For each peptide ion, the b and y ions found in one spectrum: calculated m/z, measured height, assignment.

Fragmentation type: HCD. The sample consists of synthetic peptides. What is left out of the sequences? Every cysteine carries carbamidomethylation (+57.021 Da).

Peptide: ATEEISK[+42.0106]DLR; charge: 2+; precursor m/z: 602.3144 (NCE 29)
173.092(0.220) (b2), 175.119(0.170) (y1), 288.203(0.310) (y2), 403.230(0.100) (y3), 431.177(0.180) (b4), 515.259(0.040) (b9²⁺), 516.272(0.050) (y8²⁺), 573.336(0.180) (y4), 660.367(1.000) (y5), 773.452(0.590) (y6)
902.494(0.520) (y7), 1031.537(0.480) (y8)

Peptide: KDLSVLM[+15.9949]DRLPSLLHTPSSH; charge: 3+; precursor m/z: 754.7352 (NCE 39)
156.077(1.000) (y1), 243.109(0.320) (y2), 244.129(0.160) (b2), 330.141(0.140) (y3), 333.154(0.010) (y6²⁺), 357.213(0.080) (b3), 427.194(0.690) (y4), 444.245(0.020) (b4), 528.241(0.150) (y5), 537.784(0.010) (b9²⁺)
543.314(0.020) (b5), 665.300(0.060) (y6), 672.873(0.020) (y12²⁺), 686.369(0.020) (b12²⁺), 742.911(0.020) (b13²⁺), 778.384(0.020) (y7), 803.433(0.010) (b7), 918.506(0.020) (b16²⁺), 1075.553(0.020) (y10), 1371.730(0.010) (b12)

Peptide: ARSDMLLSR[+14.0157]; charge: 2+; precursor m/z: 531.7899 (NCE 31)
189.135(0.690) (y1), 228.146(0.140) (b2), 276.167(0.110) (y2), 389.251(0.200) (y3), 430.204(0.610) (b4), 496.271(0.110) (y8²⁺), 502.335(0.210) (y4), 561.245(0.130) (b5), 633.375(0.800) (y5), 674.329(0.320) (b6)
748.402(0.160) (y6), 787.413(0.420) (b7), 835.434(1.000) (y7), 874.445(0.390) (b8)

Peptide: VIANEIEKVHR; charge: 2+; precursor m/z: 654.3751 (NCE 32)
175.119(0.320) (y1), 213.160(0.520) (b2), 284.197(0.090) (b3), 312.178(0.230) (y2), 391.238(0.030) (y6²⁺), 398.240(0.050) (b4), 411.246(0.200) (y3), 455.759(0.060) (y7²⁺), 512.780(0.230) (y8²⁺), 527.282(0.120) (b5)
539.341(0.220) (y4), 548.299(0.730) (y9²⁺), 604.841(0.340) (y10²⁺), 640.366(0.030) (b6), 668.384(0.410) (y5), 781.468(0.490) (y6), 910.510(0.270) (y7), 996.572(0.030) (b9), 1024.553(0.410) (y8), 1095.591(1.000) (y9)
1133.631(0.040) (b10), 1208.675(0.040) (y10)

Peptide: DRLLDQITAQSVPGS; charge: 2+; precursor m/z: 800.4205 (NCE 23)
260.124(1.000) (y3), 359.193(0.020) (y4), 577.812(0.030) (b10²⁺), 613.330(0.020) (b5), 621.328(0.070) (b11²⁺), 670.862(0.020) (b12²⁺), 854.473(0.040) (b7), 955.521(0.020) (b8), 1026.558(0.030) (b9), 1154.616(0.020) (b10)
1241.648(0.020) (b11), 1340.717(0.430) (b12)

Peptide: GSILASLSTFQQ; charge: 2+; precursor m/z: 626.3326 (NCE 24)
145.061(0.010) (b2), 147.076(1.000) (y1), 258.145(0.560) (b3), 275.135(0.700) (y2), 371.229(0.420) (b4), 422.203(0.300) (y3), 442.266(0.480) (b5), 523.251(0.300) (y4), 529.298(0.260) (b6), 610.283(0.850) (y5)
642.382(0.180) (b7), 723.367(0.390) (y6), 729.414(0.070) (b8), 810.399(0.690) (y7), 830.462(0.040) (b9), 881.436(0.490) (y8), 977.530(0.060) (b10), 994.520(0.180) (y9), 1105.589(0.080) (b11)

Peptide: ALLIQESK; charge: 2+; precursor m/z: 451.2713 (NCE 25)
147.113(0.020) (y1), 185.128(0.730) (b2), 234.145(0.090) (y2), 298.213(0.230) (b3), 302.669(0.010) (y5²⁺), 359.211(0.240) (y6²⁺), 363.187(0.080) (y3), 411.297(0.020) (b4), 415.753(0.060) (y7²⁺), 491.246(0.320) (y4)
604.330(0.560) (y5), 717.414(1.000) (y6), 830.498(0.030) (y7)

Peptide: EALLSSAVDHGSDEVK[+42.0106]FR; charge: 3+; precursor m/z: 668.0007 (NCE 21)
201.087(0.070) (b2), 314.171(0.070) (b3), 427.255(0.030) (b4), 492.293(0.020) (y3), 591.361(0.020) (y4), 616.289(0.040) (y10²⁺), 665.823(0.050) (y11²⁺), 701.341(0.100) (y12²⁺), 744.857(0.320) (y13²⁺), 788.374(1.000) (y14²⁺)
844.916(0.360) (y15²⁺), 901.458(0.190) (y16²⁺)

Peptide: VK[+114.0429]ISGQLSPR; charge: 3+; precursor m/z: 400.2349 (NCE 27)
136.589(0.030) (y2²⁺), 175.119(0.170) (y1), 180.106(0.060) (y3²⁺), 236.648(0.040) (y4²⁺), 271.668(0.020) (b4²⁺), 272.172(0.400) (y2), 300.179(0.020) (b5²⁺), 329.188(0.030) (y6²⁺), 342.214(0.160) (b2), 359.204(1.000) (y3)
455.298(0.140) (b3), 472.288(0.940) (y4), 542.330(0.100) (b4), 550.315(0.020) (y9²⁺), 599.351(0.210) (b5), 600.346(0.090) (y5), 657.368(0.080) (y6), 727.410(0.450) (b6), 744.400(0.050) (y7), 840.494(0.040) (b7)

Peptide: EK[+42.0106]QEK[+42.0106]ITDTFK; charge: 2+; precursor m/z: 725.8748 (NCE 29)
147.113(0.380) (y1), 294.181(0.340) (y2), 300.155(0.200) (b2), 395.229(0.610) (y3), 428.214(0.340) (b3), 510.256(0.240) (y4), 557.257(0.220) (b4), 576.301(0.140) (y9²⁺), 579.288(0.110) (b9²⁺), 611.304(0.750) (y5)
724.388(0.540) (y6), 727.362(0.200) (b5), 840.446(0.210) (b6), 894.493(0.570) (y7), 1023.536(1.000) (y8), 1056.521(0.240) (b8), 1151.594(0.790) (y9), 1157.568(0.040) (b9), 1304.637(0.030) (b10)

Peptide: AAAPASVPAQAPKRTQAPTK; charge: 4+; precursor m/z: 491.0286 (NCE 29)
143.081(0.370) (b2), 147.113(0.030) (y1), 214.119(0.140) (b3), 311.171(0.020) (b4), 342.873(0.020) (y9³⁺), 345.213(0.030) (y3), 409.239(0.010) (y11³⁺), 465.269(0.460) (y13³⁺), 498.291(0.060) (y14³⁺), 513.806(0.110) (y9²⁺)
527.302(0.030) (y15³⁺), 549.325(0.070) (y10²⁺), 550.981(0.060) (y16³⁺), 583.332(0.630) (y17³⁺), 607.011(0.050) (y18³⁺), 613.354(0.060) (y11²⁺), 648.873(0.060) (y12²⁺), 697.399(1.000) (y13²⁺), 746.933(0.050) (y14²⁺), 790.449(0.240) (y15²⁺)
825.968(0.150) (y16²⁺), 874.494(0.010) (y17²⁺), 1026.605(0.010) (y9)

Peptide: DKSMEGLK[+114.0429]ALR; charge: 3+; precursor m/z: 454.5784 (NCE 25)
175.119(0.220) (y1), 244.129(0.150) (b2), 288.203(0.280) (y2), 296.126(0.020) (b5²⁺), 301.193(0.570) (y4²⁺), 324.637(0.020) (b6²⁺), 331.161(0.040) (b3), 357.735(0.230) (y5²⁺), 359.240(1.000) (y3), 386.245(0.250) (y6²⁺)
450.767(0.080) (y7²⁺), 462.202(0.100) (b4), 502.247(0.130) (b8²⁺), 516.287(0.080) (y8²⁺), 537.766(0.030) (b9²⁺), 559.803(0.360) (y9²⁺), 591.244(0.160) (b5), 594.308(0.020) (b10²⁺), 601.378(0.820) (y4), 623.850(0.060) (y10²⁺)
648.266(0.400) (b6), 714.462(0.060) (y5), 761.350(0.310) (b7), 771.484(0.150) (y6), 900.526(0.100) (y7), 1003.488(0.020) (b8)